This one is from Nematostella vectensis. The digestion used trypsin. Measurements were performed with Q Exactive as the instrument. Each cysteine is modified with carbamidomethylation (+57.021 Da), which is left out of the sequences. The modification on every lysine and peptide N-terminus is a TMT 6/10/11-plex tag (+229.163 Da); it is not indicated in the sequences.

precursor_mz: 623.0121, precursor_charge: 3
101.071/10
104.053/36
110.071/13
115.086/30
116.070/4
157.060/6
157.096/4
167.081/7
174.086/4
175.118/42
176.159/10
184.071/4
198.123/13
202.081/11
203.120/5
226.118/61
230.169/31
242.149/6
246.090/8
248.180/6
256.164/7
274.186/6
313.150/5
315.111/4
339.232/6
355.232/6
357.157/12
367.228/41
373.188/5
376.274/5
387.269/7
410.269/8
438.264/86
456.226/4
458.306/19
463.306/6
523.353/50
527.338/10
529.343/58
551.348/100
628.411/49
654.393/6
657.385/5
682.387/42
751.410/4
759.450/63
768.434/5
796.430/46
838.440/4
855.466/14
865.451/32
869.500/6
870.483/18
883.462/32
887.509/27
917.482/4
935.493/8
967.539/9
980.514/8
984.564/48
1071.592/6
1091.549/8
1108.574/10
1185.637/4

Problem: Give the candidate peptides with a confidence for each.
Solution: HAIMNSPQMVAALVR
Chance of being right: 0.99
Could also be: none found

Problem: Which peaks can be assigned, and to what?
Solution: 101.07 imm. Q; 104.05 imm. M; 110.07 imm. H; 174.09 internal NS-CO; 175.12 y1; 184.07 internal NS-H2O; 198.12 internal PQ-CO; 202.08 internal NS; 226.12 internal PQ; 230.17 tag ion; 242.15 internal VAA; 246.09 internal MN; 256.16 internal AAL; 274.19 y2; 313.15 internal SPQ; 339.23 a1; 355.23 internal VAAL; 357.16 internal PQM; 367.23 b1; 373.19 internal MVAA; 387.27 y3; 410.27 a2; 438.26 b2; 456.23 internal PQMV; 458.31 y4; 523.35 a3; 529.34 y5; 551.35 b3; 628.41 y6; 654.39 a4; 682.39 b4; 759.45 y7; 768.43 a5; 796.43 b5; 838.44 b14-NH3++; 855.47 a6; 865.45 b6-H2O; 870.48 y8-NH3; 883.46 b6; 887.51 y8; 967.54 y9-NH3; 980.51 b7; 984.56 y9; 1071.59 y10; 1091.55 b8-NH3; 1108.57 b8; 1185.64 y11